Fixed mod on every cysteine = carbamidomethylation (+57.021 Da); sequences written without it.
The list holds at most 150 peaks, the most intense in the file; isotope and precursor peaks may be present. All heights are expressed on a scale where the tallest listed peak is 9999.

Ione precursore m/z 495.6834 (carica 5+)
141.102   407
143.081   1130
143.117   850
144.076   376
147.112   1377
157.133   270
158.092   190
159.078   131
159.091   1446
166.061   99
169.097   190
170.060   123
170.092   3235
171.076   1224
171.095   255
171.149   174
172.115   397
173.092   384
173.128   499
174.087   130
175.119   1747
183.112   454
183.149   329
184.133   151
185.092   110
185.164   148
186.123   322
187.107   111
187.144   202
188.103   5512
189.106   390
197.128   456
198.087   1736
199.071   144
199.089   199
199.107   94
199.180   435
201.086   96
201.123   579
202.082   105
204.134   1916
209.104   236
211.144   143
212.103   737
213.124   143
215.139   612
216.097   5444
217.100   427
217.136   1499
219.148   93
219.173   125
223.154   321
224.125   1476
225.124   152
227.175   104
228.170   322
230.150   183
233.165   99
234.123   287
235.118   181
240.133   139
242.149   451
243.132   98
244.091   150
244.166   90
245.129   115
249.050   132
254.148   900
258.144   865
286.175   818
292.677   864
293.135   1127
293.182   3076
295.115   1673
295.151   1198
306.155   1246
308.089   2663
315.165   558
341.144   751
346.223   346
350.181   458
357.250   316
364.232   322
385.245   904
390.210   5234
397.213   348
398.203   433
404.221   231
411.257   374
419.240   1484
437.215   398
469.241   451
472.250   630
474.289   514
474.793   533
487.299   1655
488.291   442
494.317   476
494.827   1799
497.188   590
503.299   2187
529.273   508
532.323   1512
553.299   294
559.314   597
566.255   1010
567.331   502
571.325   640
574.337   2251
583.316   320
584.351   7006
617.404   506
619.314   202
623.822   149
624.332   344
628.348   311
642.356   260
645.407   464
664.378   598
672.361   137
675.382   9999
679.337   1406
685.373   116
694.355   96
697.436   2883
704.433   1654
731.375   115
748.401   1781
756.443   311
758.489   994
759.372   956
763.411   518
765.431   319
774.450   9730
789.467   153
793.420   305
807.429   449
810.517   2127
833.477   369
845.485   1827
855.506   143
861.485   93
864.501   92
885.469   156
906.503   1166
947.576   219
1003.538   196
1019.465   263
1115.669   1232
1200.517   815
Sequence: VKLEGHELPNELPAHLLPPSKR, near certain
Calculated monoisotopic mass: 2473.3805 Da; Bond coverage: 12 of 21; Source protein: EH domain-containing protein 3 (EHD3, Q9NZN3); Taxon: Homo sapiens; Precursor neutral mass: 2473.381 Da; Order not shown by the fragments: V1-K2, L3-H6, P9-E11, P13-A14, P19-K21
Annotated peaks: y1-NH3+ 158.092 | y1+ 175.119 | b2-NH3+ 211.144 | b2+ 228.170 | y5++ 292.677 | b7++ 397.213 | y8++ 474.289 | y8++ iso1 474.793 | y4+ 487.299 | y5+ 584.351 | b11++ 623.822 | b6+ 664.378 | y6+ 697.436 | b7+ 793.420 | y7+ 810.517 | b8+ 906.503 | y8+ 947.576 | y10+ 1115.669

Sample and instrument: The sample analysed here came from Homo sapiens. FFPE kidney sections on PEN slides, deparaffinized; glomeruli laser-microdissected; proteins extracted by heating at 98°C in Tris/zwittergent, reduced with TCEP, alkylated with iodoacetamide, digested with trypsin/LysC; label-free LC-MS/MS on Q Exactive. Experimental condition: material: kidney glomeruli (laser-microdissected, FFPE biopsy); clinical group: membranous nephropathy. The peptides result from digestion with trypsin. The data come from Q Exactive.